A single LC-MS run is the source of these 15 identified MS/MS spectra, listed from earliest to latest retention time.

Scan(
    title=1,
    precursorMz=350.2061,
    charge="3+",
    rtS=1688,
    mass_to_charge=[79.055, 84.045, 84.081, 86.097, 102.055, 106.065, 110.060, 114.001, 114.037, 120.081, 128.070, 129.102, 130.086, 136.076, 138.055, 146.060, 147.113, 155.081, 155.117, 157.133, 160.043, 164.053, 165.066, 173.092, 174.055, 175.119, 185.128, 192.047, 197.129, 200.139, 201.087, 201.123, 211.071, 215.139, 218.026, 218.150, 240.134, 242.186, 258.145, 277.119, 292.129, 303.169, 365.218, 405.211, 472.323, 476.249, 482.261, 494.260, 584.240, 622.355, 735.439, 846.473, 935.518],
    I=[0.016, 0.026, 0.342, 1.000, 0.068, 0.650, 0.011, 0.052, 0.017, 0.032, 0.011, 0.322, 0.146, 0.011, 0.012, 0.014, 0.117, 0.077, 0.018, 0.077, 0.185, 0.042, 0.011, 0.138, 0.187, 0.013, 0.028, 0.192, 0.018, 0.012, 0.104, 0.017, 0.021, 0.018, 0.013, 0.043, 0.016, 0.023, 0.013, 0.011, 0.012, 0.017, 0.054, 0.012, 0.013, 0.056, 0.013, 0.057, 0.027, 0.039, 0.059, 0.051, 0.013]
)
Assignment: IAELKEFAK [99%]
Ion assignments:
84.045  E-H2O immonium
84.081  K-NH3 immonium
86.097  L/I immonium
102.055  E immonium
120.081  F immonium
129.102  y1-H2O
130.086  y1-NH3
147.113  y1
157.133  a2
185.128  b2
200.139  y2-H2O
201.123  y2-NH3
218.150  y2
303.169  y5-NH3²⁺
365.218  y3
405.211  int KEF
476.249  y4-H2O
494.260  y4
622.355  y5
735.439  y6
846.473  y7-H2O
935.518  y8

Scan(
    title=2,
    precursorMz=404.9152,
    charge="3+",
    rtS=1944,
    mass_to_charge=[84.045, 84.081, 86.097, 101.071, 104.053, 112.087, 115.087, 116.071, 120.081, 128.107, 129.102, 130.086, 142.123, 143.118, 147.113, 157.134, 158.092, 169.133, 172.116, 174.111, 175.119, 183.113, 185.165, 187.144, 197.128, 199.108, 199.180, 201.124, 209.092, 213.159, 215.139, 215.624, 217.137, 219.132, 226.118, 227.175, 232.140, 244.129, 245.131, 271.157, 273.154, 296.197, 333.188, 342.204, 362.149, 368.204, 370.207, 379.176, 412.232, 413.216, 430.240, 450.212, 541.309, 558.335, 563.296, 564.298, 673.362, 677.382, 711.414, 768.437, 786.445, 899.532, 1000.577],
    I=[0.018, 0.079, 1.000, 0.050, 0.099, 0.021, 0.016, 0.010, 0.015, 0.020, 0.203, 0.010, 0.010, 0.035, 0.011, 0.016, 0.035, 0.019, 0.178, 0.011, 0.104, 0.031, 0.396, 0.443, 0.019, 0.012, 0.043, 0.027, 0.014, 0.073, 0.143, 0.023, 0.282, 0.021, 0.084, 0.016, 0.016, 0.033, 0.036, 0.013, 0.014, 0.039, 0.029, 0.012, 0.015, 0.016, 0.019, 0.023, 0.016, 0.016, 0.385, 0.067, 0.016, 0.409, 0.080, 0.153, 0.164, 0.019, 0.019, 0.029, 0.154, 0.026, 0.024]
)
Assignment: IVTLLDKPTGR [99%]
Ion assignments:
84.081  K-NH3 immonium
86.097  L/I immonium
112.087  R-NH3 immonium
158.092  y1-NH3
175.119  y1
183.113  int VT-H2O
185.165  a2
187.144  int TL-CO
197.128  int TL-H2O
199.108  int PT
199.180  int LL-CO
201.124  int VT
213.159  b2
215.139  int TL
215.624  y4²⁺
227.175  int LL
232.140  y2
244.129  int DK
271.157  y5-NH3²⁺
296.197  b3-H2O
333.188  y3
342.204  int LLD
412.232  y4-H2O
413.216  y4-NH3
430.240  y4
541.309  y5-NH3
558.335  y5
673.362  y6
768.437  y7-H2O
786.445  y7
899.532  y8
1000.577  y9

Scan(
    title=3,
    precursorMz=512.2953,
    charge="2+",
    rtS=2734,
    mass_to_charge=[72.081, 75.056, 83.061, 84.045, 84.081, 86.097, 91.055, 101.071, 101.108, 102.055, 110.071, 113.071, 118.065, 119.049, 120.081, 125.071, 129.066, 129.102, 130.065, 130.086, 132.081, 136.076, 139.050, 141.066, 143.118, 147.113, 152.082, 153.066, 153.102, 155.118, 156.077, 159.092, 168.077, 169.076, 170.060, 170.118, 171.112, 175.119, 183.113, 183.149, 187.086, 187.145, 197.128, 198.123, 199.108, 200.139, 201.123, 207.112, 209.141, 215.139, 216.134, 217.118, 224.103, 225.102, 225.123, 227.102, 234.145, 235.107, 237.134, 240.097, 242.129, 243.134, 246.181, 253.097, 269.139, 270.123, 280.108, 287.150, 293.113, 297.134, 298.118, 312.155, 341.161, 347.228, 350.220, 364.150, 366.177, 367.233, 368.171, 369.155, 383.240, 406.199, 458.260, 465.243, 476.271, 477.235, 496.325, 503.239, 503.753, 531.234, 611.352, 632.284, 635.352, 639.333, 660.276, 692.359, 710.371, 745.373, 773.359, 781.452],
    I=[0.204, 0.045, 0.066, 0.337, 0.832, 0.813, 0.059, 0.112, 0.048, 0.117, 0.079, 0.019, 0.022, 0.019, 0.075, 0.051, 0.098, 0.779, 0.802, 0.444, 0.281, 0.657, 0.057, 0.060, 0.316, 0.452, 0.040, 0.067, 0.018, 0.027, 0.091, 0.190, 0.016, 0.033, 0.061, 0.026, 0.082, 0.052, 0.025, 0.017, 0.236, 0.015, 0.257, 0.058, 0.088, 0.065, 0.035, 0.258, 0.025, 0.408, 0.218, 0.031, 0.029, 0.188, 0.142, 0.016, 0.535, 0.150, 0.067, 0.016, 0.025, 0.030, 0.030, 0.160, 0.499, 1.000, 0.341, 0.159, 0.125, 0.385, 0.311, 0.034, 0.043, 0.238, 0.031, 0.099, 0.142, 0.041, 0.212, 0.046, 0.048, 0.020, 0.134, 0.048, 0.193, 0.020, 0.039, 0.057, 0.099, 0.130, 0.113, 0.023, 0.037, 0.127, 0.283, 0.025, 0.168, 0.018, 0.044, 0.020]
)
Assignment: ELGIDLHVK [99%]
Ion assignments:
72.081  V immonium
84.045  E-H2O immonium
84.081  K-NH3 immonium
86.097  L/I immonium
101.108  K immonium
102.055  a1
110.071  H immonium
129.102  y1-H2O
130.086  y1-NH3
147.113  y1
215.139  a2
225.123  b2-H2O
243.134  b2
246.181  y2
383.240  y3
496.325  y4
611.352  y5
781.452  y7
Further peaks fit a co-eluting peptide: QWAYELSK (2+), giving y2 234.145, y3 347.228, y4 476.271, y5 639.333, y6 710.371

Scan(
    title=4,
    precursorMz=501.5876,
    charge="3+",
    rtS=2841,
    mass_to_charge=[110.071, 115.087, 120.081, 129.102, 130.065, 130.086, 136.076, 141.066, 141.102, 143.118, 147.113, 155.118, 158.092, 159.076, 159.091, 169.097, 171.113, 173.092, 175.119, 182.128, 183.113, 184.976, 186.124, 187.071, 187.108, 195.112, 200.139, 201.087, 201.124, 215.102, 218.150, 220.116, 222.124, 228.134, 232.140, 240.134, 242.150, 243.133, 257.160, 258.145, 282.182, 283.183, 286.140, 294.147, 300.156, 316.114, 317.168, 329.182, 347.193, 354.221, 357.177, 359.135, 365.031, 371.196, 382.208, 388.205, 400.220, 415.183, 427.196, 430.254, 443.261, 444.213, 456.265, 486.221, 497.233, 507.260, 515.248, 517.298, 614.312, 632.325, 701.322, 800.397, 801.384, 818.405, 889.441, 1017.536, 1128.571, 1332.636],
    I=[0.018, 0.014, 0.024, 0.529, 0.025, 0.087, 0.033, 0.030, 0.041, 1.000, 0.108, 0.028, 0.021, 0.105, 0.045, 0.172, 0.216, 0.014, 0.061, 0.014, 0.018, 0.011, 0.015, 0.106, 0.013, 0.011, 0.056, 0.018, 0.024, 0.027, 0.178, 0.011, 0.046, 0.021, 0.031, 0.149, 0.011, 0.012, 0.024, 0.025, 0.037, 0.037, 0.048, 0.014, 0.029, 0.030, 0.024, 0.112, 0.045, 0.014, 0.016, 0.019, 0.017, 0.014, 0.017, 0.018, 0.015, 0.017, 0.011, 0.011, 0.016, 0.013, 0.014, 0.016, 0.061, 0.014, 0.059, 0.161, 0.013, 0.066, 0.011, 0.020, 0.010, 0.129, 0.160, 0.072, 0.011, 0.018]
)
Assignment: AVDAEKAWDGLEAK [99%]
Ion assignments:
129.102  y1-H2O
130.086  y1-NH3
143.118  a2
147.113  y1
159.076  int DA-CO
159.091  W immonium
171.113  b2
173.092  int AE-CO
187.071  int DA
187.108  int VD-CO
200.139  y2-H2O
201.087  int AE
201.124  y2-NH3
215.102  int VD
218.150  y2
243.133  int LE
258.145  a3
286.140  b3
300.156  int GLE
316.114  int DAE
329.182  y3-H2O
347.193  y3
357.177  b4
359.135  int WDG
400.220  int AEKA
415.183  int VDAE
486.221  b5
517.298  y5
614.312  b6
632.325  y6
800.397  y7-H2O
801.384  y7-NH3
818.405  y7
889.441  y8
1017.536  y9
1128.571  y10-H2O
1332.636  y12

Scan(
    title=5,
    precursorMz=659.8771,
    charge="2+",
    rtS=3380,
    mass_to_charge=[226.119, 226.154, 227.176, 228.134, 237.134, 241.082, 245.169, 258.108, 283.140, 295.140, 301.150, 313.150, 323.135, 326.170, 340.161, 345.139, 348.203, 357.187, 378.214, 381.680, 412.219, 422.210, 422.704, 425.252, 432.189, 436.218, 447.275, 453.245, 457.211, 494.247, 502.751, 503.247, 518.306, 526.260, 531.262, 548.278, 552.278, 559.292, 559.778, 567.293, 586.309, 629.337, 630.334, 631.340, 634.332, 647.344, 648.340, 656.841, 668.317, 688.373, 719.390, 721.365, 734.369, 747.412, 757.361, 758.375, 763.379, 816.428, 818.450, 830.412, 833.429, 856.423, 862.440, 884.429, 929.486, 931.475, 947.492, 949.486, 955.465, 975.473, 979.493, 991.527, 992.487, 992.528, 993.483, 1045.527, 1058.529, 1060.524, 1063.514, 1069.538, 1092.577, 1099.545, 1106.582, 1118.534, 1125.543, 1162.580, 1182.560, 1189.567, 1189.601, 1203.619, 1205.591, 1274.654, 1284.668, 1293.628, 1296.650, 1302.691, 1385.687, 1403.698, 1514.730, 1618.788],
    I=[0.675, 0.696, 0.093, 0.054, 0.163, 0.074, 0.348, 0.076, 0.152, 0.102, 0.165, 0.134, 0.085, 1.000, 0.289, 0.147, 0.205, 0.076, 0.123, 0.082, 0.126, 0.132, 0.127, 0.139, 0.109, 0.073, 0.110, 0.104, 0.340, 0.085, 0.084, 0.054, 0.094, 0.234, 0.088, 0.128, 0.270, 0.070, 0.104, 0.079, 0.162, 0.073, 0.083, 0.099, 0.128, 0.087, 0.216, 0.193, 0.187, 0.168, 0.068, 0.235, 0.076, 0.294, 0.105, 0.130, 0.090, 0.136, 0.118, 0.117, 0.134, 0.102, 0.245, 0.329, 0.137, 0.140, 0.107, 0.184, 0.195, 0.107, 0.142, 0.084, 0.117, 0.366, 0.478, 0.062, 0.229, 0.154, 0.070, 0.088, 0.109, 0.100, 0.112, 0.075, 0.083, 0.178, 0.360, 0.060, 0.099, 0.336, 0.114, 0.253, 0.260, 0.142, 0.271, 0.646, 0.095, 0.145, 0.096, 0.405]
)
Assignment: ILLYQGGIQTGR [90%]
Ion assignments:
227.176  b2
688.373  y7
816.428  y8
979.493  y9
1092.577  y10
Further peaks fit a co-eluting peptide: LSYAYSMNTLR (2+), giving y5 634.332, y6 721.365, y7 884.429, y8 955.465, y9 1118.534

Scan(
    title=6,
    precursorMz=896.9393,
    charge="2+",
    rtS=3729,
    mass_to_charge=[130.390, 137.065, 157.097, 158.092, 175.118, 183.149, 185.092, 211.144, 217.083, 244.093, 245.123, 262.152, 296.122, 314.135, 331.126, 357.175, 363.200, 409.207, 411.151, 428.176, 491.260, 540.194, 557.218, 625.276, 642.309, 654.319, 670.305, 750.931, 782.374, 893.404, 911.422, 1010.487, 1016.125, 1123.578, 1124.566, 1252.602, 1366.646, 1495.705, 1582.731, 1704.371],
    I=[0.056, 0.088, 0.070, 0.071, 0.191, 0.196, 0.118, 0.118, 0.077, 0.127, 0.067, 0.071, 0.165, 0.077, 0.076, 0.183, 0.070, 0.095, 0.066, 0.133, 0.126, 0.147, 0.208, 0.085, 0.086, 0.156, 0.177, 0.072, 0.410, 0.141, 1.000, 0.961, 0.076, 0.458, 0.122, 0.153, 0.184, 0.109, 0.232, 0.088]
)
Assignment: LPSENELVEQYQTSR [99%]
Ion assignments:
157.097  int PS-CO
158.092  y1-NH3
175.118  y1
183.149  a2
185.092  int PS
211.144  b2
217.083  int SE
244.093  int EN
245.123  y2-NH3
262.152  y2
296.122  int PSE-H2O
314.135  int PSE
331.126  int SEN
357.175  int NEL
363.200  y3
409.207  b4-H2O
428.176  int PSEN
491.260  y4
557.218  int PSENE
642.309  a6
654.319  y5
670.305  b6
782.374  y6
893.404  y7-H2O
911.422  y7
1010.487  y8
1123.578  y9
1252.602  y10
1366.646  y11
1495.705  y12
1582.731  y13

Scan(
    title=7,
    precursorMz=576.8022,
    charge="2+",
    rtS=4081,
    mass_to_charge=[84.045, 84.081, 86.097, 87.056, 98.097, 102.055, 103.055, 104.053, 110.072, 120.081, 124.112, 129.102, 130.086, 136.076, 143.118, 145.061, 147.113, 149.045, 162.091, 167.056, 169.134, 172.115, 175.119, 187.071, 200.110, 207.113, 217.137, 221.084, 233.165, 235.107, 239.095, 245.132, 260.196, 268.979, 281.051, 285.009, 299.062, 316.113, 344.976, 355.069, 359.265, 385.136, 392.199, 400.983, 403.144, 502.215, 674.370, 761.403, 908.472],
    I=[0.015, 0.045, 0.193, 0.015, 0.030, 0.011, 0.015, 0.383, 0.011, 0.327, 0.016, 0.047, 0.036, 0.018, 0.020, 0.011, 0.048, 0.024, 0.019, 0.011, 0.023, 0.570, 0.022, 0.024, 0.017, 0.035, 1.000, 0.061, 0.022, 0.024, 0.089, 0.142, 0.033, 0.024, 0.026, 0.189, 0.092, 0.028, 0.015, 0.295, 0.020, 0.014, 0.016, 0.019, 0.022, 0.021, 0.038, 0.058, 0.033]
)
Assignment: MLFSGEEVLK [99%]
Ion assignments:
84.045  E-H2O immonium
84.081  K-NH3 immonium
86.097  L/I immonium
102.055  E immonium
104.053  M immonium
120.081  F immonium
129.102  y1-H2O
130.086  y1-NH3
145.061  int SG
147.113  y1
187.071  int GE
207.113  int FS-CO
217.137  a2
235.107  int FS
245.132  b2
260.196  y2
316.113  int GEE
359.265  y3
392.199  b3
403.144  int SGEE
674.370  y6
761.403  y7
908.472  y8

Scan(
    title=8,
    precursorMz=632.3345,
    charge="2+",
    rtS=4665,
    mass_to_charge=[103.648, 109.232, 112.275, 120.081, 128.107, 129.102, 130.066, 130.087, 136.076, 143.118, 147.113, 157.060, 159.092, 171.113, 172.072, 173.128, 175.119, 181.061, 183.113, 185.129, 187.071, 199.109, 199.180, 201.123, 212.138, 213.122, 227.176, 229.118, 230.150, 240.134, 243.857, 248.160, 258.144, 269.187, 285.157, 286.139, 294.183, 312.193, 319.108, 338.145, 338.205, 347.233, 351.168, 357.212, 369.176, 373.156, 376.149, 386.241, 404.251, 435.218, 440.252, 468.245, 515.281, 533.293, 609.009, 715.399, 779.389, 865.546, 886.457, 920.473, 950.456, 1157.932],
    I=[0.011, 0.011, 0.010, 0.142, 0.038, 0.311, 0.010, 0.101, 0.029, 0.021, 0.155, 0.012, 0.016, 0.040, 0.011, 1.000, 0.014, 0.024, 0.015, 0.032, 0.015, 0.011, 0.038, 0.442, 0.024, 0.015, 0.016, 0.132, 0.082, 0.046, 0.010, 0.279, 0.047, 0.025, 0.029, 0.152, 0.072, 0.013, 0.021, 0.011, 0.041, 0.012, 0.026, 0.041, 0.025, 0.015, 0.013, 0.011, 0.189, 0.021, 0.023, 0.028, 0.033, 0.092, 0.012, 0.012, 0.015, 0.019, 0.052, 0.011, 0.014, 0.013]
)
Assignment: SLLGNM[Oxidation]VEGVTK [99%]
Ion assignments:
129.102  y1-H2O
130.087  y1-NH3
143.118  int LG-CO
147.113  y1
171.113  int LG
172.072  int GN
173.128  a2
183.113  b2-H2O
187.071  int EG
199.180  int LL-CO
201.123  b2
227.176  int LL
229.118  int VE
230.150  y2-H2O
240.134  int GVT-H2O
248.160  y2
258.144  int GVT
285.157  int LGN
286.139  int VEG
319.108  int GNM[Oxidation]
347.233  y3
386.241  y4-H2O
404.251  y4
468.245  b5-NH3
515.281  y5-H2O
533.293  y5
715.399  y7-CH4SO
886.457  y9-CH4SO
950.456  y9

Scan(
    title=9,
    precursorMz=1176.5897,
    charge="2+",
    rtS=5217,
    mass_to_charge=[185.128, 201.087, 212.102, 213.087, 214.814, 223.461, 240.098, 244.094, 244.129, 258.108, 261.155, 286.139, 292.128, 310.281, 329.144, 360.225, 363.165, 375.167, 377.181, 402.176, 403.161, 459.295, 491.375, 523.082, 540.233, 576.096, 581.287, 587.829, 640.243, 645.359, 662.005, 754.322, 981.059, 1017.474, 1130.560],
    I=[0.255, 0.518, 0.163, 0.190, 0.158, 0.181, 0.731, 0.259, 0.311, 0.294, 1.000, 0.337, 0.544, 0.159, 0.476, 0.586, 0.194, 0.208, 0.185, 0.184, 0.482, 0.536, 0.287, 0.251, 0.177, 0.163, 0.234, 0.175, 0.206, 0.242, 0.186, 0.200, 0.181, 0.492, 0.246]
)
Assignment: IAEQYQTFQILNEEGEVVNK [90%]
Ion assignments:
185.128  b2
244.129  y2-NH3
261.155  y2
286.139  int GEV
329.144  int AEQ
360.225  y3
377.181  int QTF
459.295  y4
645.359  y6
1017.474  y9
1130.560  y10

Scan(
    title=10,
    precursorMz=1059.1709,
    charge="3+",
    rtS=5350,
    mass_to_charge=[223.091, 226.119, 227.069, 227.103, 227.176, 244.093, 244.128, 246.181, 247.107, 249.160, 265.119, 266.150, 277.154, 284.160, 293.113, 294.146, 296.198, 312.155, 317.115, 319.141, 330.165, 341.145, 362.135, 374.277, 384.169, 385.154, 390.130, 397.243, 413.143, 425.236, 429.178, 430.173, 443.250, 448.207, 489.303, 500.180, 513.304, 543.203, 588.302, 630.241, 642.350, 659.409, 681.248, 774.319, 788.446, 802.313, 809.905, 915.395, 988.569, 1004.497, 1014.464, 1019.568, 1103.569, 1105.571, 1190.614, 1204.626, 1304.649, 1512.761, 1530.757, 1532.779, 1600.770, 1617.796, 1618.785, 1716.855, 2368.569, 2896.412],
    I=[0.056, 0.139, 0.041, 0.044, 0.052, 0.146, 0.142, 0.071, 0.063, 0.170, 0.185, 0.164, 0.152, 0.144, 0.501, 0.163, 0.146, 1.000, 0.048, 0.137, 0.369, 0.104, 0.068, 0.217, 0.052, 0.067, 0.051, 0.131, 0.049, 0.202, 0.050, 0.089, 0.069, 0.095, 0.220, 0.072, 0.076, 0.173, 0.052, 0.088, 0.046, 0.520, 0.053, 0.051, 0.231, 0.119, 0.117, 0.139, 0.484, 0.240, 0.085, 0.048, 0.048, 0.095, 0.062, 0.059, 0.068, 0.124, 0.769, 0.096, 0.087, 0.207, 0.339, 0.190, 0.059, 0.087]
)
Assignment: ESIIYEYDQNGFVSPENSDSIEGIDKVK [90%]
Ion assignments:
227.103  int PE
227.176  int II
244.093  int DQ
244.128  int DK
246.181  y2
249.160  int IY-CO
265.119  int YE-CO
266.150  int VSP-H2O
277.154  int IY
284.160  int VSP
293.113  int YE
312.155  b3-H2O
319.141  int NGF
330.165  b3
341.145  int PEN
374.277  y3
425.236  b4-H2O
443.250  b4
489.303  y4
543.203  int PENSD
588.302  b5-H2O
659.409  y6
788.446  y7
988.569  y9
1190.614  y11
1304.649  y12
1512.761  y14-H2O
1530.757  y14
1600.770  y15-NH3
1617.796  y15
1716.855  y16

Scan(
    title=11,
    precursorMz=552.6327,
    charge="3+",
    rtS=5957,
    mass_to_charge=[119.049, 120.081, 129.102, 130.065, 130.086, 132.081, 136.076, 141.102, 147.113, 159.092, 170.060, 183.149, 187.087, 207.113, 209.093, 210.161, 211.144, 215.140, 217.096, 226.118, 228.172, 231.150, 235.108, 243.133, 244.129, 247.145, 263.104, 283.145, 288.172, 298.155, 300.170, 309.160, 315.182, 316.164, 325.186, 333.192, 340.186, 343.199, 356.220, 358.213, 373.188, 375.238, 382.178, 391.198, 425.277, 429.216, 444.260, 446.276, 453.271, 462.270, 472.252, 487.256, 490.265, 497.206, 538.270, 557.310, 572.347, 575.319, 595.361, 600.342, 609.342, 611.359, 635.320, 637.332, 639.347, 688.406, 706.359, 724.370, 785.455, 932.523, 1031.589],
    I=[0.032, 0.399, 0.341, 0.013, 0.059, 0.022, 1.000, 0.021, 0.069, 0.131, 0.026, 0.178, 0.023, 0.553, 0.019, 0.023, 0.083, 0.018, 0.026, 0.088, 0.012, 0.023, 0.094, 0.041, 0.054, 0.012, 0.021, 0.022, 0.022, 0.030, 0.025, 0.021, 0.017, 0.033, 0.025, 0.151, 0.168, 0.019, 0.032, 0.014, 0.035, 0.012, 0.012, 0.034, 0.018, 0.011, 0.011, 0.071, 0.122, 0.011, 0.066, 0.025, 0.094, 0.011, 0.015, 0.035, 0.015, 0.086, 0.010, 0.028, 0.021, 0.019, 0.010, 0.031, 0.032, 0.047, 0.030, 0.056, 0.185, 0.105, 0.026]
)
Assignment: AYFDKVFPIELWK [99%]
Ion assignments:
120.081  F immonium
129.102  y1-H2O
130.086  y1-NH3
136.076  Y immonium
147.113  y1
159.092  W immonium
183.149  int PI-CO
207.113  a2
211.144  int PI
215.140  int IE-CO
217.096  b2-H2O
228.172  int KV
235.108  b2
243.133  int IE
244.129  int DK
247.145  int VF
263.104  int FD
300.170  int LW
315.182  y2-H2O
316.164  y2-NH3
333.192  y2
340.186  int PIE
343.199  int DKV
356.220  int IEL
358.213  int FPI
375.238  int KVF
382.178  b3
391.198  int FDK
429.216  int ELW
446.276  y3
453.271  int PIEL
487.256  int FPIE
490.265  int FDKV
497.206  b4
557.310  y4-H2O
575.319  y4
639.347  int PIELW
688.406  y5
706.359  b6-H2O
724.370  b6
785.455  y6
932.523  y7
1031.589  y8

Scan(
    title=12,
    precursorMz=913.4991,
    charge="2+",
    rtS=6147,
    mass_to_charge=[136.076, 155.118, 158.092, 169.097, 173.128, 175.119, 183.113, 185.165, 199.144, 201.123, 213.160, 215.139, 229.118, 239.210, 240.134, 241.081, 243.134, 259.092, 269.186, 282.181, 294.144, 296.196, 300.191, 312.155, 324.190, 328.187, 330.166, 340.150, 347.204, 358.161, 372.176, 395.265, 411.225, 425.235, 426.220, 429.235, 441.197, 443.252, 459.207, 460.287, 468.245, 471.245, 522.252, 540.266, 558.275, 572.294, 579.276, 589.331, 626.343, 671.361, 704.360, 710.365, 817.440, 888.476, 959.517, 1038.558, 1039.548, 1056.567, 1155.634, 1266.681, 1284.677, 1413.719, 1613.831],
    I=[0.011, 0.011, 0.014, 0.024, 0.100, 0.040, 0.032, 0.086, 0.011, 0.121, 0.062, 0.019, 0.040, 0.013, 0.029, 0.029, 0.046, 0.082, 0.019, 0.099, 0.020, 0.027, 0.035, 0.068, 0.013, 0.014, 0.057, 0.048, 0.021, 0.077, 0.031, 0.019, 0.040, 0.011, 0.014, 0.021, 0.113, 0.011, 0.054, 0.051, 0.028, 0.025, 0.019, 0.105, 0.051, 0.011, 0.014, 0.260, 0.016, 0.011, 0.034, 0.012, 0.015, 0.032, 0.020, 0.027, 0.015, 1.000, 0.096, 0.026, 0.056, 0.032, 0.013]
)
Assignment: VISLEEVPAALDELATR [99%]
Ion assignments:
158.092  y1-NH3
169.097  int PA
173.128  int IS-CO
175.119  y1
183.113  int IS-H2O
185.165  a2
201.123  int IS
213.160  b2
215.139  int LE-CO
229.118  int EV
240.134  int PAA
241.081  int EE-H2O
243.134  int LE
259.092  int EE
282.181  b3-H2O
300.191  b3
312.155  int SLE-H2O
330.166  int SLE
340.150  int EEV-H2O
347.204  y3
358.161  int EEV
372.176  int LEE
395.265  b4-H2O
443.252  int ISLE
459.207  int SLEE
460.287  y4
468.245  int PAALD
471.245  int LEEV
589.331  y5
671.361  b6
704.360  y6
817.440  y7
888.476  y8
959.517  y9
1038.558  y10-H2O
1039.548  y10-NH3
1056.567  y10
1155.634  y11
1284.677  y12
1413.719  y13
1613.831  y15

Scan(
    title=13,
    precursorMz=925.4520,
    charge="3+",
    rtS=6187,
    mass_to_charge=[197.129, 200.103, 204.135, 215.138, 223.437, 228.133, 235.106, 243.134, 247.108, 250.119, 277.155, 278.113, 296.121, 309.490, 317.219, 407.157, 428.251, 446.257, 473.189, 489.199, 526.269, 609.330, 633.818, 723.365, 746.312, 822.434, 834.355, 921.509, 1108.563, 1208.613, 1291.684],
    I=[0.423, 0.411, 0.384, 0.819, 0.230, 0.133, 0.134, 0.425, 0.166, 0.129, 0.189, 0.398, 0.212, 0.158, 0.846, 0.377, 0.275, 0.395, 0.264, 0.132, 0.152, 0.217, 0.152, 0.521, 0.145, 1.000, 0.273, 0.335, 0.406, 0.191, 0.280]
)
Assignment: LEDDPTYSLVAQYATGEVVNYELGK [90%]
Ion assignments:
200.103  int AQ
204.135  y2
215.138  a2
235.106  int YA
243.134  b2
250.119  int NY-CO
278.113  int NY
317.219  y3
407.157  int NYE
428.251  y4-H2O
446.257  y4
473.189  b4
609.330  y5
723.365  y6
822.434  y7
834.355  b7
921.509  y8
1208.613  y11

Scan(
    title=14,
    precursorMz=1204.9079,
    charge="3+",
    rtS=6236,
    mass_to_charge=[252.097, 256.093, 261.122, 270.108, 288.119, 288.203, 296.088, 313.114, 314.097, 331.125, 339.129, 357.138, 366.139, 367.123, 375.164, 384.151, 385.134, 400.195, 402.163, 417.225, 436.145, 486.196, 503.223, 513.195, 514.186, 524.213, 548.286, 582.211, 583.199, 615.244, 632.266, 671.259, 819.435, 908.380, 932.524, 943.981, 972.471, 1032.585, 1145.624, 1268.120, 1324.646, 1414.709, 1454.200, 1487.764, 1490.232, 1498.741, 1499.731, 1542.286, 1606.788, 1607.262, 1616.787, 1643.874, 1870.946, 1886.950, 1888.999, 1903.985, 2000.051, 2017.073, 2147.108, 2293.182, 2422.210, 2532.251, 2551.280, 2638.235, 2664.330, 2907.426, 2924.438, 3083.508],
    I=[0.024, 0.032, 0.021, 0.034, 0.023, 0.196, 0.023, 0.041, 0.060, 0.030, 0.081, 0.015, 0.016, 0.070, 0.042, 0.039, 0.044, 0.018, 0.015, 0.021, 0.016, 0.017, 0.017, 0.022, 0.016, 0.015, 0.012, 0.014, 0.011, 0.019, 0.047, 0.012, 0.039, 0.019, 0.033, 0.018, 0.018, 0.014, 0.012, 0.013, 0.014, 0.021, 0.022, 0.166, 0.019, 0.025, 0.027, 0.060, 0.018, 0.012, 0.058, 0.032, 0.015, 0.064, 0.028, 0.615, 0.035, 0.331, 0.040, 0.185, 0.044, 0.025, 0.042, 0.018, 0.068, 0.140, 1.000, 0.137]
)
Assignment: QDSAESAPYNQEFEIPYRPNMNVISALMEIR [99%]
Ion assignments:
261.122  int PY
270.108  int SAE-H2O
288.119  int SAE
288.203  y2
313.114  b3-H2O
314.097  b3-NH3
331.125  b3
375.164  int PYN
384.151  b4-H2O
385.134  b4-NH3
402.163  b4
417.225  int PYR
503.223  int PYNQ
513.195  b5-H2O
548.286  y4
632.266  int PYNQE
671.259  b7-H2O
819.435  y7
932.524  y8
943.981  y16-NH3²⁺
1145.624  y10
1454.200  y24-NH3²⁺
1487.764  y13
1643.874  y14
1886.950  y16-NH3
1903.985  y16
2000.051  y17-NH3
2017.073  y17
2293.182  y19
2422.210  y20
2532.251  y21-H2O
2664.330  y22
2907.426  y24-NH3
2924.438  y24

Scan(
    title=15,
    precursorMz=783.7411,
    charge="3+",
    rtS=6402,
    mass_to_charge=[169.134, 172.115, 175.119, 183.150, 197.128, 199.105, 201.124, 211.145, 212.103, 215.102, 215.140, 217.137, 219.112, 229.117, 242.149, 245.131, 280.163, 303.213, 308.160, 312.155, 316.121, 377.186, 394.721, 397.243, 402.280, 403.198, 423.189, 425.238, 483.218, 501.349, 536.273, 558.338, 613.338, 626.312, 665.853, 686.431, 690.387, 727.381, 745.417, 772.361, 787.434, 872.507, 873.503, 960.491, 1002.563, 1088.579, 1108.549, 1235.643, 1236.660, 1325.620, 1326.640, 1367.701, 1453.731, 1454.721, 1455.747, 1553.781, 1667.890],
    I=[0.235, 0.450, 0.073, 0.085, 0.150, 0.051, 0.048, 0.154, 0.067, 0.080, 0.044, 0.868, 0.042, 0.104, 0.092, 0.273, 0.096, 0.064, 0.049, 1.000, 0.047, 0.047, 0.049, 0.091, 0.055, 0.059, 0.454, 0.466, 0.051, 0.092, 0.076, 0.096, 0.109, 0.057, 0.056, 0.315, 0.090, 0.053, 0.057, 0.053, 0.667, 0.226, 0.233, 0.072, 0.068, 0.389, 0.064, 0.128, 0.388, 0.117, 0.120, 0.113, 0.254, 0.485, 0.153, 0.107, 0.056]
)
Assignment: MLQPVDLVSMFSEWGQVVRK [90%]
Ion assignments:
217.137  a2
245.131  b2
303.213  y2
312.155  int PVD
402.280  y3
425.238  int PVDL
501.349  y4
536.273  y9-NH3²⁺
686.431  y6
872.507  y7
873.503  y7 isotope
1088.579  y9
1235.643  y10
1453.731  y12

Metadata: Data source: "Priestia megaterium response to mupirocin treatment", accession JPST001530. Sample: Priestia megaterium NBRC 15308 = ATCC 14581. Recorded for this sample: strain: NBRC 15308 (ATCC 14581). The protease here was trypsin. Mass spectrometer: Q Exactive.